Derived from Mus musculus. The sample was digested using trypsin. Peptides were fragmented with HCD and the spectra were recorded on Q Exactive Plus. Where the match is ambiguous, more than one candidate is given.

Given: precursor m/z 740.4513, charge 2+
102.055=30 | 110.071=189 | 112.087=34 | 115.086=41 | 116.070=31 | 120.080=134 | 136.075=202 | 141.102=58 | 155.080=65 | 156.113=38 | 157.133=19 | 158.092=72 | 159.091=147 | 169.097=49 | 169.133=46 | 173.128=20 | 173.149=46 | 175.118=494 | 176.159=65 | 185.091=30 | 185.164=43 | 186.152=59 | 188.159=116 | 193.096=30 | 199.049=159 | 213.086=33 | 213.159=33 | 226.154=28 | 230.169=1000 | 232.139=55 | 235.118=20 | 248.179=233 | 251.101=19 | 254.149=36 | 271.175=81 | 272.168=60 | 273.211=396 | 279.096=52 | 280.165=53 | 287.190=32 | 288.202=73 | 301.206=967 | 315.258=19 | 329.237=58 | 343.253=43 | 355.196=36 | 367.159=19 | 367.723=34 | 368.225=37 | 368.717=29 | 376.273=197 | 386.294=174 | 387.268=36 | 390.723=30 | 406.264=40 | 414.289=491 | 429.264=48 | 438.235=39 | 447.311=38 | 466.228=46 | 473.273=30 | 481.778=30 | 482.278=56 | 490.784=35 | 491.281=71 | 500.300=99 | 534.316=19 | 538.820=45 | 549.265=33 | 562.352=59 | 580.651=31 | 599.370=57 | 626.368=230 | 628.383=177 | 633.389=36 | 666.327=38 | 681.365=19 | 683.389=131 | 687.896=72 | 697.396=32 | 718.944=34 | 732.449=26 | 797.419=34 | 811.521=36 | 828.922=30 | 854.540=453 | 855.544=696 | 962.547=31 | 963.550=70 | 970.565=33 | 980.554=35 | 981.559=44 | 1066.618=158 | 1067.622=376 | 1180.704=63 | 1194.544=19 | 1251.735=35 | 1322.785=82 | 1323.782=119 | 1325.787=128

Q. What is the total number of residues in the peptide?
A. 12 residues.

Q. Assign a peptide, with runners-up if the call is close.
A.
#1 [+229.1629]-ALPDGPVTIVIR	90%

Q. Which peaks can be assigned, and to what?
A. 112.09 imm R-17; 158.09 y1-17; 175.12 y1; 230.17 intact tag; 254.15 internal GPV; 271.18 y2-17; 273.21 a1; 288.20 y2; 301.21 b1; 355.20 internal GPVT; 367.16 internal PDGP; 386.29 a2; 387.27 y3; 414.29 b2; 466.23 internal PDGPV; 626.37 b4; 683.39 b5; 854.54 y8; 962.55 b8-18; 980.55 b8; 1066.62 y10

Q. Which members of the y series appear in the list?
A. y1, y2, y3, y8 and y10.

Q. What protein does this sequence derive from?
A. Pro-interleukin-16 (Il16, O54824), residues 1296 to 1307.